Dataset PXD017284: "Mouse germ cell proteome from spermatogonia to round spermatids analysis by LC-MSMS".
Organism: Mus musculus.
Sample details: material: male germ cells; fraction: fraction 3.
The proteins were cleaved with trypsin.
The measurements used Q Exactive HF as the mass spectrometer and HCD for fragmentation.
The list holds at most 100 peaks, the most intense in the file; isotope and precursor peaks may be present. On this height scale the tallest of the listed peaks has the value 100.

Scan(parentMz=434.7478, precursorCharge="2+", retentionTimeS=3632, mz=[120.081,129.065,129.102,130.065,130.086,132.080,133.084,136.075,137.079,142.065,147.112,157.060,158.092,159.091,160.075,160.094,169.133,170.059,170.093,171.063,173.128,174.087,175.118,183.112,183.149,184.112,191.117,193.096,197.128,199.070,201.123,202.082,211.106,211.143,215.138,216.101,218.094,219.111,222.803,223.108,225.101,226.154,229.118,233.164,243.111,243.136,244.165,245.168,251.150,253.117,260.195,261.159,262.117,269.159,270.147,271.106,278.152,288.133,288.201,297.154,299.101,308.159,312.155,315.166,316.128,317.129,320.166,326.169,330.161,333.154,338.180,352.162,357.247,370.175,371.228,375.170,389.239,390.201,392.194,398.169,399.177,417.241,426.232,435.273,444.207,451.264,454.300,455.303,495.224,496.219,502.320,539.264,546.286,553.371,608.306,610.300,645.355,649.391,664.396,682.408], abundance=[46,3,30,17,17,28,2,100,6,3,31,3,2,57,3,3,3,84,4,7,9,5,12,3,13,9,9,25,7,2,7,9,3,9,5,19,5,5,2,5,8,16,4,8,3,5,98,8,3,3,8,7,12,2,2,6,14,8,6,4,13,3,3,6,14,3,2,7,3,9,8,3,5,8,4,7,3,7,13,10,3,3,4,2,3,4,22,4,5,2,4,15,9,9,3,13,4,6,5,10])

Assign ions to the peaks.
147.112 is y1 +K, 244.165 is y2 +P, 357.247 is y3 +L, 454.300 is y4 +P, 553.371 is y5 +V, 682.408 is y6 +E, 316.128 is b2 +WE, 129.102 is y1-H2O, 130.086 is y1-NH3, 226.154 is y2-H2O, 664.396 is y6-H2O, 288.133 is a2, 426.232 is precursor-NH3++, 308.159 is internal EVP-H2O, 326.169 is internal EVP, 159.091 is Imm-W, 160.094 is Imm-W M+1, 245.168 is y2 M+1, 317.129 is b2 M+1, 455.303 is y4 M+1

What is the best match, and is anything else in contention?
WEVPLPK
How sure: almost certain, 99%

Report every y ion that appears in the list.
y1, y2, y3, y4, y5 and y6.

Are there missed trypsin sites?
Missed cleavages: none.